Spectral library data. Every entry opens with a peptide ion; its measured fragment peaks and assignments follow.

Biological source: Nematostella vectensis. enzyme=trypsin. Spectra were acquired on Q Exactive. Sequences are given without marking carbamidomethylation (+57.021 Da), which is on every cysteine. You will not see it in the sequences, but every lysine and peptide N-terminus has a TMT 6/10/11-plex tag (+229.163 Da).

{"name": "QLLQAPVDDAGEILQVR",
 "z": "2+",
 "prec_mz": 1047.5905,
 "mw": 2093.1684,
 "mz_values": [101.071,110.071,120.081,138.055,140.047,150.055,158.092,164.047,168.065,169.132,175.119,176.159,182.057,186.076,188.159,204.086,230.169,232.140,244.092,266.078,284.088,289.094,307.104,325.115,330.233,351.198,358.228,369.208,376.275,402.245,427.181,443.316,471.311,554.277,556.400,584.395,601.422,628.412,661.316,684.280,684.459,712.453,715.381,730.336,748.347,755.493,783.490,828.464,847.414,885.511,962.440,1000.539,1039.574,1090.500,1094.643,1311.687,1382.724,1493.769,1510.782,1511.786,1623.867,1624.867,1737.955,1937.047],
 "intensity_values": [7,29,23,8,100,9,5,11,17,5,32,17,9,5,7,5,65,7,5,9,6,10,34,20,18,6,69,15,19,4,6,12,53,6,6,40,8,10,7,5,8,56,7,6,7,5,34,5,5,41,6,25,14,7,5,33,16,9,5,11,7,15,10,12],
 "annotation": ["Imm-Q","","","","","","y(1)-NH3+","","","","y(1)+","","","","","","whole tag","","internal-DAG","","","","","","a(1)+","","b(1)+","","","y(3)+","internal-PVDD","a(2)+","b(2)+","","a(3)+","b(3)+","","y(5)+","","","a(4)+","b(4)+","","","","a(5)+","b(5)+","","","y(8)+","","y(9)+","","","b(8)+","y(12)+","y(13)+","","y(14)+","","y(15)+","","",""]}
Confidence: very strong

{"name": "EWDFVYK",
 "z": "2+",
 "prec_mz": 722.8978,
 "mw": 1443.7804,
 "mz_values": [100.103,101.071,102.055,110.071,112.087,116.016,120.081,133.043,136.075,140.047,158.092,158.135,175.118,175.156,176.159,188.159,198.087,219.147,229.166,230.169,246.126,248.180,302.113,331.217,343.252,359.211,376.275,382.209,444.301,449.180,496.250,517.296,539.337,545.290,562.315,569.323,588.331,628.346,638.405,657.374,660.317,713.890,720.388,743.374,748.382,779.389,785.473,807.385,861.463,878.456,900.499,906.453,929.447,989.521,990.525,1041.525,1059.550,1069.515,1086.578,1087.522,1215.621,1269.638,1286.655,1287.654],
 "intensity_values": [2,3,3,13,2,2,8,6,11,2,2,6,8,4,15,13,2,3,2,100,6,7,4,26,2,58,41,7,2,3,2,6,47,13,3,3,2,2,17,4,84,5,2,2,8,6,47,39,3,8,17,33,2,2,4,3,4,13,25,5,10,11,19,71],
 "annotation": ["","","Imm-E","","","","Imm-F","","Imm-Y","","","","","","","","","","","whole tag","","","internal-WD","a(1)+","","b(1)+","y(1)+","","","internal-WDF","","a(2)+","y(2)+","b(2)+","","","","","y(3)+","","b(3)+","precursor-H2O++","","","","a(4)+","y(4)+","b(4)+","","a(5)+","y(5)+","b(5)+","","","","a(6)+","","b(6)+","y(6)+","","","","",""]}
Confidence: very strong